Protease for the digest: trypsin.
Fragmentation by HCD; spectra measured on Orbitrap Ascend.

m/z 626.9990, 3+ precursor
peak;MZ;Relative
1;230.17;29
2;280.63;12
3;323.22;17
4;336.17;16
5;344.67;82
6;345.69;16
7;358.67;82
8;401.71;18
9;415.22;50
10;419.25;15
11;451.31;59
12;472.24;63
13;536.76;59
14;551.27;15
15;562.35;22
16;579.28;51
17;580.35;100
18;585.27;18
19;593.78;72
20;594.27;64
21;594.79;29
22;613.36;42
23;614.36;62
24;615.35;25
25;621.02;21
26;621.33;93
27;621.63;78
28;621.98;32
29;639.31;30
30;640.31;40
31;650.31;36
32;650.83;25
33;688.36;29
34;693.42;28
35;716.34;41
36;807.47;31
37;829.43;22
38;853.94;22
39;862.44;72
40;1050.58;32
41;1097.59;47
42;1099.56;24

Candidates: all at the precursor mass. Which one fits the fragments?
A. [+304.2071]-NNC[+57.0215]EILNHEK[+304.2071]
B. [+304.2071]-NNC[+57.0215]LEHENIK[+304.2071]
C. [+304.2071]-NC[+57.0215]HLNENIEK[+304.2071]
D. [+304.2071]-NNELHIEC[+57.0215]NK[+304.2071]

C, that is, [+304.2071]-NC[+57.0215]HLNENIEK[+304.2071]. Matched b and y ions per candidate: 3 for A, 3 for B, 13 for C and 1 for D.

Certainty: 0.99
Fragment matches: {"b3 2+": 358.67, "b4 2+": 415.22, "b1": 419.25, "y1": 451.31, "b5 2+": 472.24, "b6 2+": 536.76, "y2-H2O": 562.35, "b2": 579.28, "y2": 580.35, "b7-NH3 2+": 585.27, "b7 2+": 593.78, "parent-NH3 3+": 621.33, "b8 2+": 650.31, "a3": 688.36, "b3": 716.34, "y4": 807.47, "b4": 829.43, "y6": 1050.58}